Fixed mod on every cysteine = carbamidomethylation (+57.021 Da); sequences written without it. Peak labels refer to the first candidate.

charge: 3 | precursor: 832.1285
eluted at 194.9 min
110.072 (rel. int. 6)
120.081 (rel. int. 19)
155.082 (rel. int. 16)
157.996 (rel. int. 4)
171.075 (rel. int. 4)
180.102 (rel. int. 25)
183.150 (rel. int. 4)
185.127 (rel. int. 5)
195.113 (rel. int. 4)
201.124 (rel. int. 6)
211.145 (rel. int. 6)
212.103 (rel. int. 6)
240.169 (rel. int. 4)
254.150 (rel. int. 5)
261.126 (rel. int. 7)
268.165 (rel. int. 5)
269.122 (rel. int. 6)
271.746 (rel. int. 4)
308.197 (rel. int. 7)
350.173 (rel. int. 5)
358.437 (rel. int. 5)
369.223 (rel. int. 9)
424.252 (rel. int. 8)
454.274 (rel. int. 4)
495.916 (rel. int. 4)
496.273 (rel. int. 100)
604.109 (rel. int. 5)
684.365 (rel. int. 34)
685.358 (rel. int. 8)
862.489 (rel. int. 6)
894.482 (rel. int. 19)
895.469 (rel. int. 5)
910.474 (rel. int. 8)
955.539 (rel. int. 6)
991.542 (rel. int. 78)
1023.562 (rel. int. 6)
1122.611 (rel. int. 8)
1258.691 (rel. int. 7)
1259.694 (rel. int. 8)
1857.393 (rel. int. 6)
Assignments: 369.223: y3 +PPR; 894.482: y8; 991.542: y9 +P; 496.273: y9(2+); 1258.691: y12 +PGL; 261.126: b2 +IM(+15.99); 684.365: b7; 910.474: b9 +PE; 1023.562: b10 +L; 1122.611: b11 +V; 155.082: internal PG; 183.150: internal LP-CO; 195.113: internal PP; 211.145: internal LP; 212.103: internal NP; 254.150: internal PGV; 268.165: internal GLP; 269.122: internal NPG; 308.197: internal LPP; 424.252: internal LVNP; 1259.694: y12 M+1
Matches:
1) IM(+15.99)PGVGLPELVNPGLPPLPSMPPR (prob. 90%)
Mods: oxidation on M2 | Chemical formula: C114H188N28O30S2 | Bonds covered: 9 of 23 | Protein match: Golgi reassembly-stacking protein 2 (GORASP2, Q9H8Y8) | Protein positions: 327-350 | Observed mass: 2493.364 Da | Order taken from the database: I1-M2, P3-L7, P8-E9, P13-L15, P17-M21, P22-R24

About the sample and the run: Sample: Homo sapiens. Sample details: material: formalin-fixed paraffin-embedded tumor tissue; clinical group: diffuse large B-cell lymphoma; mixed: patient tumor and super-SILAC cell line standard; extract: tryptic peptides, strong anion exchange fractionation. The method of fragmentation was HCD.